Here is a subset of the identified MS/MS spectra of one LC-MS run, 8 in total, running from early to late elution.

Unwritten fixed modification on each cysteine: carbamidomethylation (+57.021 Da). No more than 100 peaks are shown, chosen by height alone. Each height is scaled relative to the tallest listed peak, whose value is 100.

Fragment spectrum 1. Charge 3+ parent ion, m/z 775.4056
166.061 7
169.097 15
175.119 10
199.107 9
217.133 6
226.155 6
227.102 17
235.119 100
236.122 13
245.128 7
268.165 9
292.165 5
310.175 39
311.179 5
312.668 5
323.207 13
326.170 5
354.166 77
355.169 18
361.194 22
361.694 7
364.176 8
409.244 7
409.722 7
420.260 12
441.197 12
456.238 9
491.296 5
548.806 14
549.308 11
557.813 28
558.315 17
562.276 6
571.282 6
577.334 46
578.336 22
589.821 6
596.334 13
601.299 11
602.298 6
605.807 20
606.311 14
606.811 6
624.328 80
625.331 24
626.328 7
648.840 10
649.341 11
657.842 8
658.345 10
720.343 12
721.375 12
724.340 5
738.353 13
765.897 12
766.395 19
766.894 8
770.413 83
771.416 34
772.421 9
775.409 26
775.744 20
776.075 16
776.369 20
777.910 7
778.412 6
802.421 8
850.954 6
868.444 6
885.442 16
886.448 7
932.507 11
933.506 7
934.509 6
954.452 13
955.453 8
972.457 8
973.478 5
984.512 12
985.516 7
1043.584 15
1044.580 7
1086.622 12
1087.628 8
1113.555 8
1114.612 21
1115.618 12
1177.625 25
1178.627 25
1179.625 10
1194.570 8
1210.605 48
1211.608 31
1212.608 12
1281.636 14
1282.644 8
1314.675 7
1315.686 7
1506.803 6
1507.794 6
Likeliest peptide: RPAMPAPPPKAPEVDPAQEAVR, probable
Ion assignments:
770.413 → y7
624.328 → b6
1210.605 → y11
771.416 → y7 M+1
1211.608 → y11 M+1
557.813 → b11++
775.409 → p+++
625.331 → b6 M+1
361.194 → b7++
1114.612 → b11
775.744 → p+++ M+1
605.807 → y11++
558.315 → b11++ M+1
776.075 → p+++ M+2
885.442 → y8
1043.584 → b10
1281.636 → y12
606.311 → y11++ M+1
548.806 → b11-H2O++
323.207 → PPK internal
596.334 → a6
1115.618 → b11 M+1
721.375 → b7
441.197 → PEVD internal
420.260 → PPPK internal
984.512 → y9
1212.608 → y11 M+2
1086.622 → a11
549.308 → b11-H2O++ M+1
175.119 → y1
772.421 → y7 M+2
456.238 → b4
1282.644 → y12 M+1
1087.628 → a11 M+1
802.421 → y15++
1113.555 → y10
1044.580 → b10 M+1
886.448 → y8 M+1
985.516 → y9 M+1
409.722 → b8++
777.910 → b15++
361.694 → b7++ M+1
1506.803 → y14
850.954 → y16++
606.811 → y11++ M+2
1507.794 → y14 M+1
778.412 → b15++ M+1
326.170 → PEV internal
292.165 → PPP internal
491.296 → PPPKA internal
312.668 → b6++
Probably co-isolated: HPHPFLQDPAVYK (2+, m/z 774.90): b2 235.119, y2 310.175, y3 409.244, y5 577.334, y8 933.506, y10 1177.625, y11 1314.675

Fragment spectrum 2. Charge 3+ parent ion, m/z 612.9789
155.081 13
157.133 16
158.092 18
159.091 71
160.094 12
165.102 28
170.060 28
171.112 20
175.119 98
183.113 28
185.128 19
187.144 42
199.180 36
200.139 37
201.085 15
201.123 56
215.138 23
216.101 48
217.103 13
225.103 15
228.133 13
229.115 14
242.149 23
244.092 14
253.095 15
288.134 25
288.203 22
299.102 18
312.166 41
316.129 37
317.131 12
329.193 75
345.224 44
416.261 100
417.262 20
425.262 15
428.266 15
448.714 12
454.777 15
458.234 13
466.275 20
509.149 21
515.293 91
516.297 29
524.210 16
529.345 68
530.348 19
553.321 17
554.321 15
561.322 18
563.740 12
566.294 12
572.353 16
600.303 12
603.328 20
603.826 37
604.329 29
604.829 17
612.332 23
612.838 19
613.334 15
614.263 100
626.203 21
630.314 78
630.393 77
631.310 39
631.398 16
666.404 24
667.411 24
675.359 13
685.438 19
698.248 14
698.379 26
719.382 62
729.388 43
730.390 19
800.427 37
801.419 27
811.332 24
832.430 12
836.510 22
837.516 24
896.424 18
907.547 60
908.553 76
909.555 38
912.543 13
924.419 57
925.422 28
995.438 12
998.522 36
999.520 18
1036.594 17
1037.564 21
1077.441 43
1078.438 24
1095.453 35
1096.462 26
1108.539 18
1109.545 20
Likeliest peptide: IISDHDGWIAVDSVPGR, secure
Ion assignments:
175.119 → y1
515.293 → y5
630.314 → y6
329.193 → y3
159.091 → W immonium
924.419 → b8
729.388 → y7
312.166 → y3-NH3
800.427 → y8
199.180 → a2
516.297 → y5 M+1
165.102 → y3++
925.422 → b8 M+1
1109.545 → b10 M+1
730.390 → y7 M+1
158.092 → y1-NH3
896.424 → a8
1108.539 → b10
428.266 → y4
566.294 → b5
160.094 → W immonium M+1
Probably co-isolated: WEAGLLQHLR (2+, m/z 611.84): y2 288.203, b2 316.129, y3 425.262, y4 553.321, y5 666.404, y7 836.510, y8 907.547, y9 1036.594

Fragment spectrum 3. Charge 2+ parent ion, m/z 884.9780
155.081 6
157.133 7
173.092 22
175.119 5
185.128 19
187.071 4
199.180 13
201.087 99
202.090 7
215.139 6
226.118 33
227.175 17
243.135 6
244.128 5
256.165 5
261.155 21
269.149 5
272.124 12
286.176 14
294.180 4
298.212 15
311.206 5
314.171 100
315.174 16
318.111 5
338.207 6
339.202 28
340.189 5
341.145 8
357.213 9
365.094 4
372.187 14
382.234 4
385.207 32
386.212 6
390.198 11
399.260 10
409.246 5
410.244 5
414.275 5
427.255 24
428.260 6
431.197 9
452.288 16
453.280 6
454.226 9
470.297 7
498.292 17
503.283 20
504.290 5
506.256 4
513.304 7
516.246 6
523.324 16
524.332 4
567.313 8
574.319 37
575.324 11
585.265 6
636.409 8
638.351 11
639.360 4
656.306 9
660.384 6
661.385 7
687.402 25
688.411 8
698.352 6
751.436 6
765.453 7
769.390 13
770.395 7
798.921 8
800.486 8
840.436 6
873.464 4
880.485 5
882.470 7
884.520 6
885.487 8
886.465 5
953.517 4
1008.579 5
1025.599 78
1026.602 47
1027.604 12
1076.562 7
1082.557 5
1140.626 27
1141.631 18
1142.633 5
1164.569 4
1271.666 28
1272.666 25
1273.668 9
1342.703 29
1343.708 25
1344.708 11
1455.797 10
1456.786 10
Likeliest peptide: AEILAMDPQIIALENK, secure
Ion assignments:
314.171 → b3
201.087 → b2
1025.599 → y9
1026.602 → y9 M+1
574.319 → y5
226.118 → PQ internal
1342.703 → y12
1271.666 → y11
339.202 → PQI internal
1140.626 → y10
687.402 → y6
1343.708 → y12 M+1
1272.666 → y11 M+1
427.255 → b4
173.092 → a2
261.155 → y2
503.283 → y4
185.128 → LA internal
1141.631 → y10 M+1
498.292 → b5
227.175 → IL internal
315.174 → b3 M+1
523.324 → PQIIA internal
452.288 → PQII internal
298.212 → ILA internal
286.176 → a3
372.187 → y3-H2O
199.180 → IL-CO internal
1027.604 → y9 M+2
390.198 → y3
1344.708 → y12 M+2
575.324 → y5 M+1
1455.797 → y13
399.260 → a4
1273.668 → y11 M+2
431.197 → LAMD internal
800.486 → y7
636.409 → PQIIAL internal
688.411 → y6 M+1
341.145 → DPQ internal
470.297 → a5
513.304 → y9++
157.133 → LA-CO internal
202.090 → b2 M+1
428.260 → b4 M+1
243.135 → EI internal
215.139 → EI-CO internal
1082.557 → b10
244.128 → y2-NH3
1142.633 → y10 M+2
318.111 → AMD internal
409.246 → b4-H2O
504.290 → y4 M+1
1008.579 → y9-NH3
524.332 → PQIIA internal M+1

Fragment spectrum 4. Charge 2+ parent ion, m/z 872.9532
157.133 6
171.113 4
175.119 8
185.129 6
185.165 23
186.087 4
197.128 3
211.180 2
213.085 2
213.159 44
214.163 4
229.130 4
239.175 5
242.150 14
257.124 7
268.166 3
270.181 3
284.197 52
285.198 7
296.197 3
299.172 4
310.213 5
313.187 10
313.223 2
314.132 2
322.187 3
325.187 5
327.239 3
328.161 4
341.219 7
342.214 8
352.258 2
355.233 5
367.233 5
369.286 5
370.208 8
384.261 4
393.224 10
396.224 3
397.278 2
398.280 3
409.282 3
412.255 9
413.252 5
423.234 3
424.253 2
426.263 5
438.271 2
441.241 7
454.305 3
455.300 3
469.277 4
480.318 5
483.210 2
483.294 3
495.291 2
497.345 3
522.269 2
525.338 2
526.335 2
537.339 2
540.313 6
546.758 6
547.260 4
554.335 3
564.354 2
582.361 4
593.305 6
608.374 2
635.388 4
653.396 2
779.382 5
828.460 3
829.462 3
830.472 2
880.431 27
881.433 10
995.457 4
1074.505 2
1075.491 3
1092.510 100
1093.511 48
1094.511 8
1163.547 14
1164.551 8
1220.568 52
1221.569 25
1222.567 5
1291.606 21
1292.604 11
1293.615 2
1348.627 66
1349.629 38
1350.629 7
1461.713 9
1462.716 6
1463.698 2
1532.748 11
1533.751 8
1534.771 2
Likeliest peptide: LVALGAGAPDTWAEAFR, secure
Ion assignments:
1092.510 → y9
1348.627 → y13
1220.568 → y11
284.197 → b3
1093.511 → y9 M+1
213.159 → b2
1349.629 → y13 M+1
880.431 → y7
1221.569 → y11 M+1
185.165 → a2
1291.606 → y12
1163.547 → y10
242.150 → ALG internal
1292.604 → y12 M+1
1532.748 → y15
313.187 → ALGA internal
881.433 → y7 M+1
393.224 → y3
1461.713 → y14
175.119 → y1
1164.551 → y10 M+1
1094.511 → y9 M+2
1533.751 → y15 M+1
285.198 → b3 M+1
257.124 → GAGA internal
341.219 → VALG internal
1350.629 → y13 M+2
593.305 → y5
1462.716 → y14 M+1
546.758 → y9++
185.129 → AL internal
157.133 → AL-CO internal
369.286 → a4
779.382 → y6
1222.567 → y11 M+2
299.172 → LGAG internal
171.113 → VA internal
995.457 → y8
214.163 → b2 M+1
547.260 → y9++ M+1
582.361 → b7
186.087 → GAG internal
635.388 → b8-H2O
322.187 → y2
497.345 → a6
1075.491 → y9-NH3
454.305 → b5
1293.615 → y12 M+2
522.269 → y4
213.085 → PD internal
314.132 → PDT internal
525.338 → b6
397.278 → b4
564.354 → b7-H2O
653.396 → b8
1074.505 → y9-H2O

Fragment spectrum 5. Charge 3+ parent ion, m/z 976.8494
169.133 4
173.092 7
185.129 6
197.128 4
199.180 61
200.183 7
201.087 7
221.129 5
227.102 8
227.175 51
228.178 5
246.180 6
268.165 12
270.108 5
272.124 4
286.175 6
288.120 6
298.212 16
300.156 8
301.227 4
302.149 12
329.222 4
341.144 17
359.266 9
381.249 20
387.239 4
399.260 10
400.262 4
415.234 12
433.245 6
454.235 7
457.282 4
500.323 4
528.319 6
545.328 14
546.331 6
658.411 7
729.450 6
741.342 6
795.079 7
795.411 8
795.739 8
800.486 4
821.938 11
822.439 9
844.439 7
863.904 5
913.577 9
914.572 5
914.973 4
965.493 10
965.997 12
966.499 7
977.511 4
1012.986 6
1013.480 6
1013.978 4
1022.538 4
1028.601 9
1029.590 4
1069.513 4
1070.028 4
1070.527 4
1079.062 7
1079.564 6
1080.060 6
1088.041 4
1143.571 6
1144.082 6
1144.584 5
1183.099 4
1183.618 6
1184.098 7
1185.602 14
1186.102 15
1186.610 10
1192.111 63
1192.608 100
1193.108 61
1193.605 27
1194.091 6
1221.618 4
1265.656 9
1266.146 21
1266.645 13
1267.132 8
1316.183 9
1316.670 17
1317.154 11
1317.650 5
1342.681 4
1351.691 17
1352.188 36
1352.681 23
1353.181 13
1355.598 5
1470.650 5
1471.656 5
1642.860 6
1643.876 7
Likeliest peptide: IIATFPENLTADQRQSDDLAALGELVK, secure
Ion assignments:
1192.608 → y22++ M+1
1192.111 → y22++
1193.108 → y22++ M+2
199.180 → a2
227.175 → b2
1352.188 → y25++ M+1
1193.605 → y22++ M+3
1352.681 → y25++ M+2
381.249 → b4-H2O
1351.691 → y25++
341.144 → PEN internal
298.212 → b3
545.328 → y5
1353.181 → y25++ M+3
268.165 → IAT-H2O internal
965.997 → y18++ M+1
821.938 → y15++
399.260 → b4
965.493 → y18++
1028.601 → y10
913.577 → y9
1316.183 → y24++
822.439 → y15++ M+1
1265.656 → y23++
359.266 → y3
227.102 → PE internal
300.156 → DLA internal
966.499 → y18++ M+2
658.411 → y6
1643.876 → y15 M+1
173.092 → AT internal
1184.098 → b22-NH3++
1079.062 → y20++
200.183 → a2 M+1
1144.082 → y21++ M+1
1079.564 → y20++ M+1
433.245 → IATF internal
546.331 → y5 M+1
1080.060 → y20++ M+2
286.175 → IAT internal
1183.618 → b22-H2O++
246.180 → y2
1642.860 → y15
288.120 → TAD internal
185.129 → IA internal
528.319 → b5-H2O
729.450 → y7
1143.571 → y21++
228.178 → b2 M+1
270.108 → TAD-H2O internal
1144.584 → y21++ M+2
400.262 → b4 M+1
457.282 → y9++
800.486 → y8
1183.099 → y22-H2O++
1342.681 → y25-H2O++
914.973 → y17++

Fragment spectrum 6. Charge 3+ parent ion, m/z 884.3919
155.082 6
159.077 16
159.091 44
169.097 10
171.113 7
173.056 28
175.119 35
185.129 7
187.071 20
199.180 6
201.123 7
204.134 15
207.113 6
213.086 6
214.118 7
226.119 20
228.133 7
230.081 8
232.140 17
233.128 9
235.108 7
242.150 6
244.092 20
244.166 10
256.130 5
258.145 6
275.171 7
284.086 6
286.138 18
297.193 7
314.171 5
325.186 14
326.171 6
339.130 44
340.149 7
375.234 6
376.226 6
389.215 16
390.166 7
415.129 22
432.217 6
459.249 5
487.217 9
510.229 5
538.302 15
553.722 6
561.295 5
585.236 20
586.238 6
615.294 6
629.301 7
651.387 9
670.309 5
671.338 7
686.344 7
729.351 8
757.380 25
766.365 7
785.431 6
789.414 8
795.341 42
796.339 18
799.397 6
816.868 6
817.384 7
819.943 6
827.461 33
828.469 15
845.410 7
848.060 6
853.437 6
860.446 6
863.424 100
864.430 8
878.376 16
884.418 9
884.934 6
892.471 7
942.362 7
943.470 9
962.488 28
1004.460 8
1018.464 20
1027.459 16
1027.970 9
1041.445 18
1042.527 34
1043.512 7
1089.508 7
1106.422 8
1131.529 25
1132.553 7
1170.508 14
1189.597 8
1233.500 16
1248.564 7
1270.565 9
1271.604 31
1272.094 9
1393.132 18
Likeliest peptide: DGAFDDLRQLWTGAYM(ox)GNNGYDR, probable
Ion assignments:
159.091 → W immonium
795.341 → y7
175.119 → y1
173.056 → b2
1131.529 → b10
244.092 → b3
1018.464 → b9
1041.445 → y9-CH4SO
796.339 → y7 M+1
1233.500 → y11
878.376 → p-H2O+++
729.351 → b13-H2O++
942.362 → y8
510.229 → y4

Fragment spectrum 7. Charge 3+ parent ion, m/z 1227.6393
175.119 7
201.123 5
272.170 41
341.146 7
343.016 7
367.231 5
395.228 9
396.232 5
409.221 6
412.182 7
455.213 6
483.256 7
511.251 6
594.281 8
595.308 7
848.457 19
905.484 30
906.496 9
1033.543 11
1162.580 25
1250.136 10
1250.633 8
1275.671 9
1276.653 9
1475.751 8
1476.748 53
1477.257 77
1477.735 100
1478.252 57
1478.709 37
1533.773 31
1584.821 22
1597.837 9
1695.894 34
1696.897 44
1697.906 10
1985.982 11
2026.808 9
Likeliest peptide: (pyro)-QALVAEVPHLAQIDQVPENAVEALEQGPLGTASFR, probable
Ion assignments:
1696.897 → b16 M+1
1695.894 → b16
905.484 → y9
1162.580 → y11
848.457 → y8
1985.982 → y19
1033.543 → y10
1697.906 → b16 M+2
395.228 → b4
1276.653 → y24-NH3++
1275.671 → y12
1475.751 → y14
175.119 → y1
341.146 → PEN internal
595.308 → b6
412.182 → PENA internal
409.221 → y3
511.251 → PENAV internal
396.232 → b4 M+1
367.231 → a4

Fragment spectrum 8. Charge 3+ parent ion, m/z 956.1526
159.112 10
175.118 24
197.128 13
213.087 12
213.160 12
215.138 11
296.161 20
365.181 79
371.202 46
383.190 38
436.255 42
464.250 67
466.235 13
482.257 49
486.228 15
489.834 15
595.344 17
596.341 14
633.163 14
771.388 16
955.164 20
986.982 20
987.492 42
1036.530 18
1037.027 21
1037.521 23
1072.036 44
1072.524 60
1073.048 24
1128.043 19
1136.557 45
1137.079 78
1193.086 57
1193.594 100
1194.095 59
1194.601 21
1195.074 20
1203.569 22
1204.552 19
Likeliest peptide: (pyro)-QLASVLEAVSLAERDVPDYLEVDHSK, probable
Ion assignments:
1193.594 → y21++ M+1
365.181 → b4-H2O
464.250 → b5-H2O
1194.095 → y21++ M+2
1193.086 → y21++
482.257 → b5
371.202 → y3
1136.557 → y20++
1072.036 → y19++
987.492 → y17++ M+1
383.190 → b4
1037.521 → y18++ M+2
1194.601 → y21++ M+3
1037.027 → y18++ M+1
986.982 → y17++
296.161 → b3
1128.043 → y20-NH3++
1036.530 → y18++
595.344 → b6
486.228 → y4
197.128 → a2
213.087 → PD internal
213.160 → VL internal

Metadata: Species listed for the study: Alteromonas macleodii and Ruegeria pomeroyi DSS-3. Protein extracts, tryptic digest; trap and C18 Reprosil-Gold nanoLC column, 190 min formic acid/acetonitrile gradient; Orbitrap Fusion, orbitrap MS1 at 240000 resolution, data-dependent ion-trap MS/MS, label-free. The sample: strain: DSS-3; material: cells; medium: acetate. Digest: trypsin. The experiment used Orbitrap Fusion as its mass spectrometer.